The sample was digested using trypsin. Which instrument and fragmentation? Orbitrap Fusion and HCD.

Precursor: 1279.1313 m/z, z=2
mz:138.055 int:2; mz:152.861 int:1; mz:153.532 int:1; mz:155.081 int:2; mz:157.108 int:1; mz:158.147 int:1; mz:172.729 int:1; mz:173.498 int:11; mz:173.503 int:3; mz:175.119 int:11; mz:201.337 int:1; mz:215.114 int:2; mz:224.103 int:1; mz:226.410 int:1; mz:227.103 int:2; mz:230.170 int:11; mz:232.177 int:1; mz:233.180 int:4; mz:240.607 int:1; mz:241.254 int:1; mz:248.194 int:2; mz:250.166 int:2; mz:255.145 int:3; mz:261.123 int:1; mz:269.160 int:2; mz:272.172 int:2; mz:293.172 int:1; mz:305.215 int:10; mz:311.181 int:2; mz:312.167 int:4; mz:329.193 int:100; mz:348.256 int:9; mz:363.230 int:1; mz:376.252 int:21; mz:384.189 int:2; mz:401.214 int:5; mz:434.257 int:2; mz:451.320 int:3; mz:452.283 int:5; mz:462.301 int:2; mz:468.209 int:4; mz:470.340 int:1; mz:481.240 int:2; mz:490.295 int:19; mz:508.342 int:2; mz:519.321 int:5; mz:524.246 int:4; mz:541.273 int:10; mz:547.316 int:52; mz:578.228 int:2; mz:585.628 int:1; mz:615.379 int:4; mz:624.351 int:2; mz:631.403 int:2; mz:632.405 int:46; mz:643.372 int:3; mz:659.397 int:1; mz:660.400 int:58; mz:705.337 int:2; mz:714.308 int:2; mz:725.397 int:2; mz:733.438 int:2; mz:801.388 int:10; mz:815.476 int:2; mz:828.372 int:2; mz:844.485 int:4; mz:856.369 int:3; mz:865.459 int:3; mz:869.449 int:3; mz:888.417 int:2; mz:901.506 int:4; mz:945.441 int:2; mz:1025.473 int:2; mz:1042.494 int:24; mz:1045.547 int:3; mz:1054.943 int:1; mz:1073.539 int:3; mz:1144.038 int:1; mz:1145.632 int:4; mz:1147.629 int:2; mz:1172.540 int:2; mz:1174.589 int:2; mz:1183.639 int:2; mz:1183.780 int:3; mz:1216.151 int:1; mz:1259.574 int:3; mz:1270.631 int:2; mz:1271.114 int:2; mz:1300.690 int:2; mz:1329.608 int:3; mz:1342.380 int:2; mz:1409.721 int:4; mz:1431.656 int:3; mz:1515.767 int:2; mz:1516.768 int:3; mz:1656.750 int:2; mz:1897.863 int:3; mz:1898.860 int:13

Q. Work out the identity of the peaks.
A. 175.119 y1+ +R, 272.172 y2+ +P, 329.193 y3+ +G, 541.273 y5+ +PD, 801.388 y7+ +PY, 888.417 y8+ +S, 945.441 y9+ +G, 1042.494 y10+ +P, 1329.608 y13+ +ASE, 1656.750 y16+ +PET, 1897.863 y19+ +PSG, 376.252 b1+ +[TMTpro]-A, 490.295 b2+ +N, 547.316 b3+ +G, 660.400 b4+ +L, 844.485 b6+ +PS, 901.506 b7+ +G, 1515.767 b13+, 157.108 y1-H2O+, 255.145 y2-NH3+, 311.181 y3-H2O+, 312.167 y3-NH3+, 524.246 y5-NH3+, 1025.473 y10-NH3+, 643.372 b4-NH3+, 348.256 a1+, 462.301 a2+, 519.321 a3+, 632.405 a4+, 155.081 int. GP, 227.103 int. PE, 261.123 int. PY, 468.209 int. PSGPE, 305.215 cleaved tag, 1516.768 b13+ iso1

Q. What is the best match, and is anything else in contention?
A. [TMTpro]-ANGLPSGPETASEPGSPYPDGPR, 0.99

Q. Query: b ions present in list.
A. b1, b2, b3, b4, b6, b7 and b13.

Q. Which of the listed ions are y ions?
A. y1, y2, y3, y5, y7, y8, y9, y10, y13, y16 and y19.